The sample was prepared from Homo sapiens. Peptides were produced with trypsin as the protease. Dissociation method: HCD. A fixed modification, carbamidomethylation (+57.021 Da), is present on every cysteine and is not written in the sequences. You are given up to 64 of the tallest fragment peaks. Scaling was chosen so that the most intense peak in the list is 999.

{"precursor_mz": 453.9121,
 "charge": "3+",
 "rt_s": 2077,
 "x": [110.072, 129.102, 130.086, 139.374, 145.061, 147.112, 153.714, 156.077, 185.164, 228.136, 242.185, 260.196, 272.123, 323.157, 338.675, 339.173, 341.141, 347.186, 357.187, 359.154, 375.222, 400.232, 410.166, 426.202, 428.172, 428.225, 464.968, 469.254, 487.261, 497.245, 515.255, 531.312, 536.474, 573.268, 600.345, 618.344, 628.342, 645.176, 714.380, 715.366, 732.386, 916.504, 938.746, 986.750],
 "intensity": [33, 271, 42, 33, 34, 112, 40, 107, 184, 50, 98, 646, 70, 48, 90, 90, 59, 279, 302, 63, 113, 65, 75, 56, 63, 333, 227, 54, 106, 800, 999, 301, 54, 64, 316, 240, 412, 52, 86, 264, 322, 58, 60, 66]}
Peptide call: RAQ(deam)ASLNSGVDLK [secure]
Molecular formula: C56H98N18O21; Matched intensity: 78%; Bond coverage: 9 of 12; Protein: MOB kinase activator 3B (MOB3B, Q86TA1); Protein positions: 33-45; Measured neutral mass: 1358.714 Da; Stretches of unproven order: R1-Q3, G9-V10
What each peak is: 147.112 is y(1), 260.196 is y(2), 375.222 is y(3), 531.312 is y(5), 618.344 is y(6), 732.386 is y(7), 357.187 is b(3), 428.225 is b(4), 515.255 is b(5), 628.342 is b(6), 129.102 is y(1)-H2O, 130.086 is y(1)-NH3, 242.185 is y(2)-H2O, 714.380 is y(7)-H2O, 715.366 is y(7)-NH3, 339.173 is b(3)-H2O, 497.245 is b(5)-H2O, 400.232 is a(4), 487.261 is a(5), 600.345 is a(6), 145.061 is internal-SG, 272.123 is internal-AQ(deam)A, 359.154 is internal-AQ(deam)AS